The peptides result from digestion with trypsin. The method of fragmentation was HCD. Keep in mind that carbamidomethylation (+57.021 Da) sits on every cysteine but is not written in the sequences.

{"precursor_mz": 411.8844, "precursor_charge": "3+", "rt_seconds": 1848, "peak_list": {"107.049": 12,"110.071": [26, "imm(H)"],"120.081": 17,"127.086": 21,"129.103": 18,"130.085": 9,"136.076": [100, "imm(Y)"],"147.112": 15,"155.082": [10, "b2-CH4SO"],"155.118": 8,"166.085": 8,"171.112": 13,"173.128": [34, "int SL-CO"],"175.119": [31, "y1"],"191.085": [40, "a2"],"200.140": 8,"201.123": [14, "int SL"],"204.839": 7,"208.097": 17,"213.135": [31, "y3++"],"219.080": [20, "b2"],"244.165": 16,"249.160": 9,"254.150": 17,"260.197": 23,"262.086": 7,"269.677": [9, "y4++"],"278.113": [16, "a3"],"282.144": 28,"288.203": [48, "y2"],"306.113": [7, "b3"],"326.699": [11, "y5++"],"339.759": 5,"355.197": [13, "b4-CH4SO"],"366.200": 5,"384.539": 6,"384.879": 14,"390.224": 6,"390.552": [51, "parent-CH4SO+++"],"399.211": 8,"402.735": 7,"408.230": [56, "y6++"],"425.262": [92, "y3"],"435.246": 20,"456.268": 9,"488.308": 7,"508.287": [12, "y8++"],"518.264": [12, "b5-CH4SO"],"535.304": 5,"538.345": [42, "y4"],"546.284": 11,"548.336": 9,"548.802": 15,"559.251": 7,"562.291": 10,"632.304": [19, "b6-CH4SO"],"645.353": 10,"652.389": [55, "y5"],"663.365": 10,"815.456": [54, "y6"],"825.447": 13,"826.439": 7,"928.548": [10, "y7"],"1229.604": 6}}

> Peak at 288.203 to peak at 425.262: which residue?
Subtraction gives 137.059, which matches the residue mass of histidine (H) (137.059).

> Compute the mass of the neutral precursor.
Applying (m/z − 1.00728) × 3 yields 1232.631 Da.

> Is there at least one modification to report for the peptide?
Yes, as follows: oxidation on M1.

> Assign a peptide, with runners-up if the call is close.
M(+15.99)ASLYNIHLR (very strong, 99%)

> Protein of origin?
Molybdenum cofactor sulfurase (MOCOS, Q96EN8), residues 410 to 419.

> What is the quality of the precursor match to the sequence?
m/z calculated: 411.8851. Resulting error: -1.8 ppm.

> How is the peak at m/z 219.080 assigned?
The ion observed at m/z 219.080 is b2. It represents the first 2 residues (MA), charge 1+.